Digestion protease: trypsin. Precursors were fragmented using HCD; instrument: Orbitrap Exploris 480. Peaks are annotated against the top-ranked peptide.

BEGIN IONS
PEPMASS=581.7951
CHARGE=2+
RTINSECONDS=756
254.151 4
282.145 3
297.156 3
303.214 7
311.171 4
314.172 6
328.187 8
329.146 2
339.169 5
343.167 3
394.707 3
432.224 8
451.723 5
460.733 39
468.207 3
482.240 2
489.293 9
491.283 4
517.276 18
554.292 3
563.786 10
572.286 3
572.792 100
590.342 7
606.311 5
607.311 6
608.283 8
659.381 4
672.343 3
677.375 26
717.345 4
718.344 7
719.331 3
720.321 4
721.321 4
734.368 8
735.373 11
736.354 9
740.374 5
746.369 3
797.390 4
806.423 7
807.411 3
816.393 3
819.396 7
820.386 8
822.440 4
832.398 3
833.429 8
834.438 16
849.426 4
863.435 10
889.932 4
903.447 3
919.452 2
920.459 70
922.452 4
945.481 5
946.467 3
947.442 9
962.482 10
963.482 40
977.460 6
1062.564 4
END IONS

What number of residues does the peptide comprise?
Its length is 10 residues.

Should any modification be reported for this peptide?
No, none.

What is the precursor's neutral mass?
1161.576 Da. Working: subtract the proton mass 1.00728 from the m/z, then multiply by 2.

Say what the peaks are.
y2 +KR at 303.214, y3 +W at 489.293, y4 +T at 590.342, y5 +S at 677.375, y6 +E at 806.423, y7 +G at 863.435, y7^2 at 432.224, y8 +G at 920.459, y8^2 at 460.733, y9^2 +L at 517.276, y6-H2O^2 at 394.707, b3-H2O at 282.145, b4-H2O at 339.169, b5-H2O at 468.207, prec-H2O^2 at 572.792

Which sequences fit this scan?
ELGGESTWKR
Match confidence: 99%
Competing matches: n/a

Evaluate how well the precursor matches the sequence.
The error is -1.9 ppm relative to the theoretical m/z of 581.7962.

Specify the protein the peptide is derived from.
NADH dehydrogenase I, G subunit (MXAN_2728, Q1D8S8), residues 474 to 483.

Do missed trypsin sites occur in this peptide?
1 found, after K9.

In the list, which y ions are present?
y2, y3, y4, y5, y6, y7, y8 and y9.